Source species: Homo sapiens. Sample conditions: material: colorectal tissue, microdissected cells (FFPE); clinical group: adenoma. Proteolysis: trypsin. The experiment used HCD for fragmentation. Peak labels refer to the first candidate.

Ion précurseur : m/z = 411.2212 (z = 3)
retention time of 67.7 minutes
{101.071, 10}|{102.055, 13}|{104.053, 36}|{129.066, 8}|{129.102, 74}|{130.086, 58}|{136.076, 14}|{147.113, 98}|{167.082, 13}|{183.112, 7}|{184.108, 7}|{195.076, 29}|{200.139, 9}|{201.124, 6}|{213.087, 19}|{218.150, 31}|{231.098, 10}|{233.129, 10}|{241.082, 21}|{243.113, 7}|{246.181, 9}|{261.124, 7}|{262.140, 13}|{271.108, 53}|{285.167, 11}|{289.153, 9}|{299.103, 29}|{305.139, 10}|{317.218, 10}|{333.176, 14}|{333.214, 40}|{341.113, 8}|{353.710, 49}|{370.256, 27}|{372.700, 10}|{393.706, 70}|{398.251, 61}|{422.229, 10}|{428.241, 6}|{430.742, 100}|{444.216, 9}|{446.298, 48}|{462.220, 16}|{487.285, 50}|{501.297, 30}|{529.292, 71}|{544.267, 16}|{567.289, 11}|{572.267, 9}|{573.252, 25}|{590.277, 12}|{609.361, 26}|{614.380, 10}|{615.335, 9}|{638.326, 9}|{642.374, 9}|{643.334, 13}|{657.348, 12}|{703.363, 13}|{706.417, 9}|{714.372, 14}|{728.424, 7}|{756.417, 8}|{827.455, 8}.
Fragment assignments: 147.113: y1 +K, 218.150: y2 +A, 317.218: y3 +V, 430.742: y8^2, 487.285: y9^2 +L, 129.102: y1-18, 130.086: y1-17, 200.139: y2-18, 201.124: y2-17, 422.229: y8-17^2, 241.082: b2-18, 567.289: b5-18, 638.326: b6-18, 102.055: a1, 231.098: a2, 101.071: imm. Q, 104.053: imm. M
Possible identities:
* EELGRAMQVAK: 0.98
Molecular formula: C51H90N16O17S | Precursor mass error: +2.2 ppm | Residues whose order the peaks leave open: G4-Q8
Further peaks fit a co-eluting peptide: RAGLMLQEADK/3 at m/z 411.22, with 262.140: y2, 285.167: b3, 333.176: y3, 398.251: b4, 462.220: y4, 529.292: b5, 590.277: y5, 642.374: b6, 703.363: y6